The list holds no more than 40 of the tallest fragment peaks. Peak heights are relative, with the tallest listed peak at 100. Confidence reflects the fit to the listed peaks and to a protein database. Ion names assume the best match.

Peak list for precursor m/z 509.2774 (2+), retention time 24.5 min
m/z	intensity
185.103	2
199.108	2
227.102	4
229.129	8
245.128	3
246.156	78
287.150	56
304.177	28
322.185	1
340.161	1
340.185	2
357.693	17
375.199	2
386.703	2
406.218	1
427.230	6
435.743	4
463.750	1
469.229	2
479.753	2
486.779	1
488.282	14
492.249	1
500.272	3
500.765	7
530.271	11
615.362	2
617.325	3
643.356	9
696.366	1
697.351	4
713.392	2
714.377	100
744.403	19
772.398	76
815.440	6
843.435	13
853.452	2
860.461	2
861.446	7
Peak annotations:
* 246.156 = y2+ +AR
* 375.199 = y3+ +E
* 488.282 = y4+ +L
* 617.325 = y5+ +E
* 714.377 = y6+ +P
* 357.693 = y6++
* 435.743 = y7++ +R
* 304.177 = b2+ +FR
* 530.271 = b4+ +PE
* 643.356 = b5+ +L
* 322.185 = b5++
* 772.398 = b6+ +E
* 386.703 = b6++
* 843.435 = b7+ +A
* 229.129 = y2-NH3+
* 696.366 = y6-H2O+
* 697.351 = y6-NH3+
* 853.452 = y7-NH3+
* 427.230 = y7-NH3++
* 287.150 = b2-NH3+
* 615.362 = a5+
* 744.403 = a6+
* 815.440 = a7+
* 500.272 = precursor-H2O++
* 500.765 = precursor-NH3++
* 199.108 = PE-CO internal
* 227.102 = PE internal
* 340.185 = PEL internal
* 469.229 = PELE internal
Top candidate: FRPELEAR - 0.99
Modifications: none; Molecular formula: C45H72N14O13; Calculated mass: 1016.5403 Da; Error: -0.1 ppm; Intensity explained: 95%; Bonds covered: 7 of 7; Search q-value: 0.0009; Taxon: Chaetomium thermophilum; Peptide ends: one end was not made by the enzyme; Order taken from the database: none

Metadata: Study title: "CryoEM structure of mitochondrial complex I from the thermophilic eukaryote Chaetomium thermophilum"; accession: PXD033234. The analysed material came from Thermochaetoides thermophila. Recorded for this sample: material: purified mitochondrial complex I. Protein digestion was performed with trypsin. Spectra were acquired by HCD fragmentation; the instrument was Orbitrap Fusion Lumos.